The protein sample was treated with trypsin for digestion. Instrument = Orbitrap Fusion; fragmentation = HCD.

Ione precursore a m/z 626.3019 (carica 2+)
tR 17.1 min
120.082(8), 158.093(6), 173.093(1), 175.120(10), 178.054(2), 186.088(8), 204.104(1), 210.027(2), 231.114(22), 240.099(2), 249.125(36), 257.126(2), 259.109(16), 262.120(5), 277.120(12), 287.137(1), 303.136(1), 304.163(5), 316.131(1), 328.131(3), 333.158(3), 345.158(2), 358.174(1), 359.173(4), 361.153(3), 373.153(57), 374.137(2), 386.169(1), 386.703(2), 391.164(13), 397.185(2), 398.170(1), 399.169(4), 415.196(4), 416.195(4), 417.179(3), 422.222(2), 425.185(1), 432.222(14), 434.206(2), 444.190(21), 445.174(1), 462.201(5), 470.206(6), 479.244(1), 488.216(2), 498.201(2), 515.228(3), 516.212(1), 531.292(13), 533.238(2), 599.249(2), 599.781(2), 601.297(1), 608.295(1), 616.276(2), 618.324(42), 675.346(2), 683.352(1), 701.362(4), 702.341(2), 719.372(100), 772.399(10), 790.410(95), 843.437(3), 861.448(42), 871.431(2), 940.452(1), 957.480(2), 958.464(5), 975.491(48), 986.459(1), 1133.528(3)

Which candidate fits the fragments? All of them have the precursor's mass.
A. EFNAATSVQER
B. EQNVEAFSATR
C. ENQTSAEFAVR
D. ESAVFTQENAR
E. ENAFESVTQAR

Answer A: EFNAATSVQER. The b and y ion matches total 13 for A, 1 for B, 1 for C, 1 for D and 3 for E.

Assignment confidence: very high, 99%
Annotated peaks: immonium F at 120.082, y1-NH3+ at 158.093, int. AT at 173.093, y1+ at 175.120, int. NA at 186.088, a2+ at 249.125, int. NAA at 257.126, b2-H2O+ at 259.109, int. FN at 262.120, b2+ at 277.120, y2-NH3+ at 287.137, y2+ at 304.163, int. FNA at 333.158, int. NAAT at 358.174, b3-H2O+ at 373.153, b3-NH3+ at 374.137, y7-H2O++ at 386.703, b3+ at 391.164, y3-NH3+ at 415.196, y8-H2O++ at 422.222, y3+ at 432.222, a4+ at 434.206, b4-H2O+ at 444.190, b4-NH3+ at 445.174, b4+ at 462.201, y9-H2O++ at 479.244, b5-H2O+ at 515.228, b5-NH3+ at 516.212, y4+ at 531.292, b5+ at 533.238, y5-NH3+ at 601.297, b6-H2O+ at 616.276, y5+ at 618.324, y6-H2O+ at 701.362, y6-NH3+ at 702.341, y6+ at 719.372, y7-H2O+ at 772.399, y7+ at 790.410, y8-H2O+ at 843.437, y8+ at 861.448, y9-H2O+ at 957.480, y9-NH3+ at 958.464, y9+ at 975.491